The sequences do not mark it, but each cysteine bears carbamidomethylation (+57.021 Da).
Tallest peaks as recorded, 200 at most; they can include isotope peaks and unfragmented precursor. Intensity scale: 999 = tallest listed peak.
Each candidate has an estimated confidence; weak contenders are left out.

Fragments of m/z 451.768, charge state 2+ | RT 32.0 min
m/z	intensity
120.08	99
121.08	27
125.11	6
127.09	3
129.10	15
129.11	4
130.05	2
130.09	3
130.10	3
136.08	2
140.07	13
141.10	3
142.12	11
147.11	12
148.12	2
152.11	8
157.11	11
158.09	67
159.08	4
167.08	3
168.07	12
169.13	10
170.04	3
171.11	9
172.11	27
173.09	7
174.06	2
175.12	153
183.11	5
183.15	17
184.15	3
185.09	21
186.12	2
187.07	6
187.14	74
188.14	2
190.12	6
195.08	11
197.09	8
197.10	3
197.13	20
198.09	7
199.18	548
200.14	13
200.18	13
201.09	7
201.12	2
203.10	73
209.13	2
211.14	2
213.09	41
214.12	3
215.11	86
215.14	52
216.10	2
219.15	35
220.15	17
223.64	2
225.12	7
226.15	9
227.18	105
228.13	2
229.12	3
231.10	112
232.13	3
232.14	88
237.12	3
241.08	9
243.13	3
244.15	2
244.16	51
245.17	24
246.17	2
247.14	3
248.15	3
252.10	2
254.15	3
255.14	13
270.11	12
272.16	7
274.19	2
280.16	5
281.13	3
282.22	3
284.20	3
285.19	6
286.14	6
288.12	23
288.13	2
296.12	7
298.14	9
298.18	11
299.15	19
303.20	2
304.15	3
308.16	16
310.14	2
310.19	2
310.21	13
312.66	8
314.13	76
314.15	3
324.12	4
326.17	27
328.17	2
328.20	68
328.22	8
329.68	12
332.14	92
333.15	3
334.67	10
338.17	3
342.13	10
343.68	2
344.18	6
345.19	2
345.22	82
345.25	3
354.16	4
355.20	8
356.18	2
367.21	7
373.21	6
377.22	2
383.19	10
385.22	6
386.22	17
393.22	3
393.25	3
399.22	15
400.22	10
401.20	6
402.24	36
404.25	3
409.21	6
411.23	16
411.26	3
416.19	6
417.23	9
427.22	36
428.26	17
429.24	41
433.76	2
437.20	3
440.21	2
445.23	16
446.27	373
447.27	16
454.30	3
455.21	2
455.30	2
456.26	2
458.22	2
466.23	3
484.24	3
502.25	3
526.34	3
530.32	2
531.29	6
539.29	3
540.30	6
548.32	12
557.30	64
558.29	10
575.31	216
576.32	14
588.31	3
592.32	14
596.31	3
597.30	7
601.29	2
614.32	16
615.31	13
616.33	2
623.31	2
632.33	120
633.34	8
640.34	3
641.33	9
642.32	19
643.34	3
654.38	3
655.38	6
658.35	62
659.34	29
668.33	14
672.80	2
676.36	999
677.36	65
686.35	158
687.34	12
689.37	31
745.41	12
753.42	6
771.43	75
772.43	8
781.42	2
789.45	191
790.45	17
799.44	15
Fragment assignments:
676.36: y6
199.18: a2
446.27: y4
575.31: y5
789.45: y7
175.12: y1
231.10: int. TE
227.18: b2
332.14: int. TET
232.14: y2
215.11: y2-NH3
345.22: y3
314.13: int. TET-H2O
771.43: y7-H2O
187.14: int. LT-CO
203.10: int. TE-CO
328.20: y3-NH3
158.09: y1-NH3
677.36: y6+i
557.30: y5-H2O
658.35: y6-H2O
215.14: int. LT
213.09: int. TE-H2O
429.24: y4-NH3
659.34: y6-NH3
326.17: int. LTE-H2O
197.13: int. LT-H2O
386.22: y7-H2O²⁺
428.26: y4-H2O
790.45: y7+i
447.27: y4+i
445.23: int. LTET
576.32: y5+i
310.21: b3-H2O
200.18: a2+i
329.68: y6-H2O²⁺
157.11: y1-H2O
558.29: y5-NH3
171.11: int. LG
328.22: b3
272.16: int. TLG
401.20: int. ETLG
344.18: int. LTE
540.30: b5-H2O
129.11: immonium R
333.15: int. TET+i
254.15: int. TLG-H2O
345.19: int. LTE+i
223.64: y4²⁺
Proposed peptide: LLTETLGR - 0.99
Monoisotopic mass: 901.5233 Da | Backbone bonds with an ion: 7 of 7 | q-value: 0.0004 | Neutral mass: 901.521 Da | Order not fixed by the main ion series: none

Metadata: enzyme=trypsin. Data were collected on Orbitrap Fusion.